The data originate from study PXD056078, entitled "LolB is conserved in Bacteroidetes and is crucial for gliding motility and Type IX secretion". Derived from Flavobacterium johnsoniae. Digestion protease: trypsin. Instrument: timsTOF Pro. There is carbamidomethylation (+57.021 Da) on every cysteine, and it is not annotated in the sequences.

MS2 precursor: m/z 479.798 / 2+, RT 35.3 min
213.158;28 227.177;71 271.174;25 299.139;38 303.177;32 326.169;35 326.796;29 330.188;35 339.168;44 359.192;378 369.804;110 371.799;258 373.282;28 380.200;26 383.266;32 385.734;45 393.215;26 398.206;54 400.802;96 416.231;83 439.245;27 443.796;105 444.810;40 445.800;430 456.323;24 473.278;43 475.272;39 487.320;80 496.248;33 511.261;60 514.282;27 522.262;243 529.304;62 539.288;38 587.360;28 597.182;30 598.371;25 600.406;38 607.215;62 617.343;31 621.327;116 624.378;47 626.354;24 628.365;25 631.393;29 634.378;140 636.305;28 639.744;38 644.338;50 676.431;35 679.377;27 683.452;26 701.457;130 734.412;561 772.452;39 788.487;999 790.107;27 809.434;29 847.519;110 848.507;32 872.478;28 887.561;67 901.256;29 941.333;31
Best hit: AVSTLNLLK (prob. 99%)
Elemental formula: C43H79N11O13
Calculated mass: 957.5859 Da
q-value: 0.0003
From protein: KAP P-loop domain protein (Fjoh_3630, A5FDT3)
Position in protein: 86-94
Protein's organism: Flavobacterium johnsoniae
Neutral mass: 957.581 Da
Residues whose order the peaks leave open: L7-K9
What each peak is:
213.158;28[unassigned] 227.177;71[unassigned] 271.174;25[unassigned] 299.139;38[unassigned] 303.177;32[unassigned] 326.169;35[unassigned] 326.796;29[unassigned] 330.188;35[unassigned] 339.168;44[unassigned] 359.192;378[b4] 369.804;110[unassigned] 371.799;258[unassigned] 373.282;28[y3] 380.200;26[unassigned] 383.266;32[unassigned] 385.734;45[unassigned] 393.215;26[unassigned] 398.206;54[unassigned] 400.802;96[unassigned] 416.231;83[unassigned] 439.245;27[unassigned] 443.796;105[unassigned] 444.810;40[unassigned] 445.800;430[unassigned] 456.323;24[unassigned] 473.278;43[unassigned] 475.272;39[unassigned] 487.320;80[y4] 496.248;33[unassigned] 511.261;60[unassigned] 514.282;27[unassigned] 522.262;243[unassigned] 529.304;62[unassigned] 539.288;38[unassigned] 587.360;28[unassigned] 597.182;30[unassigned] 598.371;25[unassigned] 600.406;38[y5] 607.215;62[unassigned] 617.343;31[unassigned] 621.327;116[unassigned] 624.378;47[unassigned] 626.354;24[unassigned] 628.365;25[unassigned] 631.393;29[unassigned] 634.378;140[unassigned] 636.305;28[unassigned] 639.744;38[unassigned] 644.338;50[unassigned] 676.431;35[unassigned] 679.377;27[unassigned] 683.452;26[y6-18] 701.457;130[y6] 734.412;561[unassigned] 772.452;39[unassigned] 788.487;999[y7] 790.107;27[unassigned] 809.434;29[unassigned] 847.519;110[unassigned] 848.507;32[unassigned] 872.478;28[unassigned] 887.561;67[y8] 901.256;29[unassigned] 941.333;31[unassigned]